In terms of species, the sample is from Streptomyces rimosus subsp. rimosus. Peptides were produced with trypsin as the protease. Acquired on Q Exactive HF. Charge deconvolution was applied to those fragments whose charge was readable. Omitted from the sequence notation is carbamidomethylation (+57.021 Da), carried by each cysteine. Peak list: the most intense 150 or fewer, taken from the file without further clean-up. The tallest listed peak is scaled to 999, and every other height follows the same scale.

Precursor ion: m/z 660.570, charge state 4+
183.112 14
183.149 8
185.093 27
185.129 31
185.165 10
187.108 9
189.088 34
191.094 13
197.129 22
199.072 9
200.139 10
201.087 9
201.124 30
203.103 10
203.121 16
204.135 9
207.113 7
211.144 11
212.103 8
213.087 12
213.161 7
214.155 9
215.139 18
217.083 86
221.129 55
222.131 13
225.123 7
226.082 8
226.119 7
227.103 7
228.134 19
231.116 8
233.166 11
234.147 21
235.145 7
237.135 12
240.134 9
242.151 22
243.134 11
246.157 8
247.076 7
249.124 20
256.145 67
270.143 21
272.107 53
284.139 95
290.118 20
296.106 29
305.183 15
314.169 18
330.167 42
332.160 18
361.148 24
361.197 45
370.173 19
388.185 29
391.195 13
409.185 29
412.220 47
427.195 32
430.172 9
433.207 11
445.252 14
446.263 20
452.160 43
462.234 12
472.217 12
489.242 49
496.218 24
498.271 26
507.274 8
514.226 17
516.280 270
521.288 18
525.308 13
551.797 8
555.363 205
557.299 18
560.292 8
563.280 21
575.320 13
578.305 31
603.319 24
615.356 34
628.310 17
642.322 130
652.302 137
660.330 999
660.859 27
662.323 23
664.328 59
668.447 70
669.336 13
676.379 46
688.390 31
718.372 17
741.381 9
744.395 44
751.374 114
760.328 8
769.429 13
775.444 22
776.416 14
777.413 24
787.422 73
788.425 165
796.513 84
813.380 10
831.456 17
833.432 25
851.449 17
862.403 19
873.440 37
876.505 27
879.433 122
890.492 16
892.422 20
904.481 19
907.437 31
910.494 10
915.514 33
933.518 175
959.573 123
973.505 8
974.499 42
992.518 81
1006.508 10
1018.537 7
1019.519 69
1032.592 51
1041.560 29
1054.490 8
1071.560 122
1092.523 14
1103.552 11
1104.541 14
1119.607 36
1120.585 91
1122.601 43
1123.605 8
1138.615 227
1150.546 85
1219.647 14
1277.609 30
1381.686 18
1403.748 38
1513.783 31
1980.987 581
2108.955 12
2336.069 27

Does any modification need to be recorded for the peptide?
None to report.

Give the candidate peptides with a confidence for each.
SEIFTTAEDNQPSVQIQVYQGER 0.99

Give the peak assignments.
189.088 a2, 199.072 b2-H2O, 217.083 b2, 330.167 b3, 472.217 y4-NH3, 489.242 y4, 652.302 y5, 751.374 y6, 862.403 y7-NH3, 879.433 y7, 974.499 y8-H2O, 992.518 y8, 1103.552 y9-NH3, 1120.585 y9, 1219.647 y10, 1403.748 y12, 1513.783 y13-H2O

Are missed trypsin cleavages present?
No.

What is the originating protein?
Chaperone protein DnaK (dnaK1, A0ABY3Z805), residues 394 to 416.